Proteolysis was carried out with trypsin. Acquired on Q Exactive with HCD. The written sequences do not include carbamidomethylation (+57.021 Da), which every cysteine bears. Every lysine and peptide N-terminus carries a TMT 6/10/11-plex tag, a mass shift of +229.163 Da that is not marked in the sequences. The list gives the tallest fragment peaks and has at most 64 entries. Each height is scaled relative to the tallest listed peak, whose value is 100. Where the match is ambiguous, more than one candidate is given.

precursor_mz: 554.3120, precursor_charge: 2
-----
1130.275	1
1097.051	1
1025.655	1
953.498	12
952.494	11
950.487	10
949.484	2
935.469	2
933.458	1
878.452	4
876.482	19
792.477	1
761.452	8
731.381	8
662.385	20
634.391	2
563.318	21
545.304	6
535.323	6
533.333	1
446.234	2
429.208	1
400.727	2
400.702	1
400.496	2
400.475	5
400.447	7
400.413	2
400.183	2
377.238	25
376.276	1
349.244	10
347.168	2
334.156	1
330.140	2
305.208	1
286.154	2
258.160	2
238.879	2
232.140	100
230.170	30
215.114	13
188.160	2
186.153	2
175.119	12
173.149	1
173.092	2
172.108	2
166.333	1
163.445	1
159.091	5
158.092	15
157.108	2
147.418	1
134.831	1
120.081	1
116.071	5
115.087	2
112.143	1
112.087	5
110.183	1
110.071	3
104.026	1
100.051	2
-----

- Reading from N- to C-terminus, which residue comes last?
  Arginine, written R.

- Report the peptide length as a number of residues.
  The peptide is 7 residues long.

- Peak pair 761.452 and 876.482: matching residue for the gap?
  Spacing 115.030 -> aspartate (D), residue mass 115.027.

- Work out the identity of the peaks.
  y2 = 232.140; whole tag = 230.170; b1 = 377.238; b2 = 563.318; b3 = 662.385; b5 = 876.482; y1-NH3 = 158.092; y2-NH3 = 215.114; y1 = 175.119; a1 = 349.244; b4 = 761.452; y6 = 731.381; a2 = 535.323; y5 = 545.304; R-NH3 immonium = 112.087; W immonium = 159.091; WV internal = 286.154; WV-CO internal = 258.160; y3-NH3 = 330.140; a3 = 634.391; y1-H2O = 157.108; y4 = 446.234; y3 = 347.168; y4-NH3 = 429.208; F immonium = 120.081

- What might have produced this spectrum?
  FWVVDGR (high)

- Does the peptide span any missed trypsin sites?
  Missed sites: 0.

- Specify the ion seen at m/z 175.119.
  m/z 175.119 corresponds to y1, i.e. the last residue (R), charge 1+.

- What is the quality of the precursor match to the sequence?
  Error in ppm: +1.7 (calculated m/z 554.3111).